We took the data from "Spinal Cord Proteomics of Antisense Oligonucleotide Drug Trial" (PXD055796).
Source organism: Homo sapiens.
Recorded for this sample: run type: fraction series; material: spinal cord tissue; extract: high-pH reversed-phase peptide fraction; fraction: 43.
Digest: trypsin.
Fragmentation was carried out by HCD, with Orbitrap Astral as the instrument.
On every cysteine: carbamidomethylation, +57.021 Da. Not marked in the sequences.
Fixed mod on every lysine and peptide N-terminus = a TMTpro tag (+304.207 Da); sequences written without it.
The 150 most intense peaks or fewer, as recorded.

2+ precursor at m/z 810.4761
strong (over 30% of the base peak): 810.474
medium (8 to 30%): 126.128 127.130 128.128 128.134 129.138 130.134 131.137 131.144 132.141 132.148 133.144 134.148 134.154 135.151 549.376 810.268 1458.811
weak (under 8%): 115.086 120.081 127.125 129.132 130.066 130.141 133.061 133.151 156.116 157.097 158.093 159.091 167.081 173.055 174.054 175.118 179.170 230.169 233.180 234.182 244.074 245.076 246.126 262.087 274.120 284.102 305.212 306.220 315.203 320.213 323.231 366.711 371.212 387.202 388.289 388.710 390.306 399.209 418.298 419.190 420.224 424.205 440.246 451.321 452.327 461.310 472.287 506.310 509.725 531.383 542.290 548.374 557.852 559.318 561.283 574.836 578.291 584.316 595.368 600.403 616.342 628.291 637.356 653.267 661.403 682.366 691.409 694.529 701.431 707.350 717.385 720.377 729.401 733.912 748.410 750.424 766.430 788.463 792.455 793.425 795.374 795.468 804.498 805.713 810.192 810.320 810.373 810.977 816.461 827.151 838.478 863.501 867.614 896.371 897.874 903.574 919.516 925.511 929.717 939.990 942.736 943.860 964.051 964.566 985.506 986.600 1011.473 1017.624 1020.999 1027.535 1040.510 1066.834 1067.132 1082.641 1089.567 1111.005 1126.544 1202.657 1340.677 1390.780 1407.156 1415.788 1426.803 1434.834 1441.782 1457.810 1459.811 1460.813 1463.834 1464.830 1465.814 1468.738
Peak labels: 175.118 [y1 +R]; 472.287 [y4 +PSI]; 559.318 [y5 +S]; 616.342 [y6 +G]; 717.385 [y7 +T]; 816.461 [y8 +V]; 1089.567 [y10 +CL]; 1202.657 [y11 +I]; 418.298 [b1 +L]; 531.383 [b2 +I]; 691.409 [b3 +C]; 804.498 [b4 +L]; 903.574 [b5 +V]; 158.093 [y1-17]; 542.290 [y5-17]; 986.600 [b6-18]; 390.306 [a1]; 810.474 [precursor^2]; 305.212 [tag ion]; 126.128 [reporter ion]; 127.125 [reporter ion]; 127.130 [reporter ion]; 128.128 [reporter ion]; 128.134 [reporter ion]; 129.132 [reporter ion]; 129.138 [reporter ion]; 130.134 [reporter ion]; 130.141 [reporter ion]; 131.137 [reporter ion]; 131.144 [reporter ion]; 132.141 [reporter ion]; 132.148 [reporter ion]; 133.144 [reporter ion]; 133.151 [reporter ion]; 134.148 [reporter ion]; 134.154 [reporter ion]; 135.151 [reporter ion]; 810.977 [precursor^2 iso1]
Leading candidate: LICLVTGSPSIR
Reliability: high
Formula: C65[13C]7H127N17[15N]2O20S; Bonds covered: 9 of 11; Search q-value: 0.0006; Protein's organism: Homo sapiens